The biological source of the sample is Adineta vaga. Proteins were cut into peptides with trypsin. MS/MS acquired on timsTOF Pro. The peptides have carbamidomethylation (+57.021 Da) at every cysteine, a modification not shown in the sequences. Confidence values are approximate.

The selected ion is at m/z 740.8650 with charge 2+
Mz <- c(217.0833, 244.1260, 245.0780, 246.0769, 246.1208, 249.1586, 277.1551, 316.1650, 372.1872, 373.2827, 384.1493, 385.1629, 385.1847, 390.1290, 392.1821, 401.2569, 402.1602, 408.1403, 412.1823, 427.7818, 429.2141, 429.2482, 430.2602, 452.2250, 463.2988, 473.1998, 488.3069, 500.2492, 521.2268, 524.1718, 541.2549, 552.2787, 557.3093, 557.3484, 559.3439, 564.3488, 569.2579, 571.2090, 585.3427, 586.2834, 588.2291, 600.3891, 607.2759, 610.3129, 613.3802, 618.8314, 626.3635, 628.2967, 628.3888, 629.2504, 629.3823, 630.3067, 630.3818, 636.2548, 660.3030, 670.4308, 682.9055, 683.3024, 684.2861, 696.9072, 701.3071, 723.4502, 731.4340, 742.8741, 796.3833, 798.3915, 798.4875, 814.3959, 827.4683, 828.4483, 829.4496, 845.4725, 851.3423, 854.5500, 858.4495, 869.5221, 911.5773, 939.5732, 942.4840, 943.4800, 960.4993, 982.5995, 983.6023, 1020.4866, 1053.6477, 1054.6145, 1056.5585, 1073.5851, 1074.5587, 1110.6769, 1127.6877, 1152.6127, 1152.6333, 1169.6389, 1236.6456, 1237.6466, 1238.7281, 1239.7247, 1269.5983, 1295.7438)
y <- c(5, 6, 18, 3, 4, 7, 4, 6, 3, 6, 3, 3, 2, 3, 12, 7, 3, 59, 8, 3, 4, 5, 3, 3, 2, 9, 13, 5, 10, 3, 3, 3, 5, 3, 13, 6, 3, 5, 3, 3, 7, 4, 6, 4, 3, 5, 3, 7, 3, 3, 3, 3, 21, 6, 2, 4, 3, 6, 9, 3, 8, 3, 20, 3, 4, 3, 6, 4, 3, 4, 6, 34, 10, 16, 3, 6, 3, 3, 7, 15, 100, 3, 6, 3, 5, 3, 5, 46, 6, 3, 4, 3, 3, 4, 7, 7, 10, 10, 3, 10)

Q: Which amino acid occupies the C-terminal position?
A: Lysine [K].

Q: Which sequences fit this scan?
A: DEYIDNTAADIIK [near certain]

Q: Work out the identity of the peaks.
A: 217.0833 is a2+; 245.0780 is b2+; 249.1586 is YI-CO internal; 277.1551 is YI internal; 373.2827 is y3+; 390.1290 is b3-H2O+; 392.1821 is YID internal; 402.1602 is DNTA internal; 408.1403 is b3+; 488.3069 is y4+; 521.2268 is b4+; 559.3439 is y5+; 610.3129 is y11-NH3++; 618.8314 is y11++; 630.3818 is y6+; 636.2548 is b5+; 731.4340 is y7+; 827.4683 is y8-H2O+; 828.4483 is y8-NH3+; 845.4725 is y8+; 851.3423 is b7+; 942.4840 is y9-H2O+; 943.4800 is y9-NH3+; 960.4993 is y9+; 1056.5585 is y10-NH3+; 1073.5851 is y10+; 1236.6456 is y11+; 1237.6466 is y11+ M+1

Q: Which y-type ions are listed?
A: y3, y4, y5, y6, y7, y8, y9, y10 and y11.